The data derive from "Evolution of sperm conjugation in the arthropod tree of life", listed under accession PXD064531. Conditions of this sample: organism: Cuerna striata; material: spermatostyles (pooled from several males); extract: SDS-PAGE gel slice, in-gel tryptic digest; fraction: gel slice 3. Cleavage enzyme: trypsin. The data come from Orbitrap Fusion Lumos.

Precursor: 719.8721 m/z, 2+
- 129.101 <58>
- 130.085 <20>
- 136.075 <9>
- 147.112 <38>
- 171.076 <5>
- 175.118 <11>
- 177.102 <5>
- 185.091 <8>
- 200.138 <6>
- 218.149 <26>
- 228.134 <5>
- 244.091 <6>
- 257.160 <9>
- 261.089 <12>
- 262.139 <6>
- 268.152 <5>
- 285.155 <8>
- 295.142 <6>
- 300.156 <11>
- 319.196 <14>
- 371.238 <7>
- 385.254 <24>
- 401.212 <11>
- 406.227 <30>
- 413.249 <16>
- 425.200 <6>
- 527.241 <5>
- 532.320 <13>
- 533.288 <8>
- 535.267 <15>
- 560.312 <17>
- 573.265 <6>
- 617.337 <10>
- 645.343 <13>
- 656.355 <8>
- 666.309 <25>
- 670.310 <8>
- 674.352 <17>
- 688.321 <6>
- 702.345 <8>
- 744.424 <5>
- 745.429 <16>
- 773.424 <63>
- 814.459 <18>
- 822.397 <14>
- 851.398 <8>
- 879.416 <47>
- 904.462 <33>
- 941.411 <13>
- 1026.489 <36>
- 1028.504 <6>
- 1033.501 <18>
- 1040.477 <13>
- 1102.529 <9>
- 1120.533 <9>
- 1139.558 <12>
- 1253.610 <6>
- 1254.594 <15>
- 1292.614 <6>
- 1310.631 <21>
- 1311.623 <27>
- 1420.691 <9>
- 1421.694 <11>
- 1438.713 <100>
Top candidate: KGGGLFGGVMESTAK (confident)
Modifications: none; Monoisotopic mass: 1437.7286 Da; Error: +0.7 ppm; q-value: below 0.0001; Source protein: Peptidase M41 FtsH extracellular domain-containing protein (g.2611, A0A1B6FCD8); Observed mass: 1437.730 Da
Fragment assignments: 129.101 y1-H2O | 130.085 y1-NH3 | 147.112 y1 | 200.138 y2-H2O | 218.149 y2 | 228.134 int. GGL | 261.089 int. ME | 285.155 int. GGGL | 319.196 y3 | 385.254 a5 | 406.227 y4 | 413.249 b5 | 532.320 a6 | 535.267 y5 | 560.312 b6 | 617.337 b7 | 656.355 b8-H2O | 666.309 y6 | 674.352 b8 | 745.429 a9 | 773.424 b9 | 822.397 y8 | 879.416 y9 | 904.462 b10 | 1026.489 y10 | 1033.501 b11 | 1102.529 b12-H2O | 1120.533 b12 | 1139.558 y11 | 1253.610 y13 | 1292.614 b14 | 1310.631 y14 | 1311.623 y14 isotope